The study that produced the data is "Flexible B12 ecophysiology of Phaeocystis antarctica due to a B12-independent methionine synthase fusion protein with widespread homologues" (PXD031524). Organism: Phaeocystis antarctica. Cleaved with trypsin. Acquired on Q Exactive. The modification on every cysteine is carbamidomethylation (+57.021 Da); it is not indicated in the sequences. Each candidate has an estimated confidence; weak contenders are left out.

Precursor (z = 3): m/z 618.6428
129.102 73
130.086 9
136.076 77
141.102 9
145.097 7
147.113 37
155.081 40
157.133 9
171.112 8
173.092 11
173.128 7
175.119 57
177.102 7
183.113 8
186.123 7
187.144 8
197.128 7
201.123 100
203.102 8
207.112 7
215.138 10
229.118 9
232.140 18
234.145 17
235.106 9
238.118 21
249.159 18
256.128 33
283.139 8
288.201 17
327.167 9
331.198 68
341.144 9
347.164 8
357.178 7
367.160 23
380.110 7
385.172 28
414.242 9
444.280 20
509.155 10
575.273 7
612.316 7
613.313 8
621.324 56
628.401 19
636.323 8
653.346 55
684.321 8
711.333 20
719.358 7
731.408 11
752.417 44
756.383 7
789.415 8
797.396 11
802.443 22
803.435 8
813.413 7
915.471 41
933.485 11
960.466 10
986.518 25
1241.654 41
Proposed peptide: DIPGTEPGTAYVNNHLR, almost certain, 99%
Precursor mass error: -0.1 ppm | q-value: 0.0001
Fragment matches: 136.076 [imm(Y)] | 145.097 [internal-TA-CO] | 155.081 [internal-PG] | 173.092 [internal-TA] | 175.119 [y1] | 201.123 [a2] | 207.112 [internal-AY-CO] | 229.118 [b2] | 235.106 [internal-AY] | 238.118 [internal-PGT-H2O] | 256.128 [internal-PGT] | 288.201 [y2] | 327.167 [internal-PGTA] | 385.172 [internal-PGTE] | 612.316 [y11-H2O 2+] | 621.324 [y11 2+] | 636.323 [y5-NH3] | 653.346 [y5] | 752.417 [y6] | 813.413 [y15 2+] | 915.471 [y7] | 986.518 [y8] | 1241.654 [y11]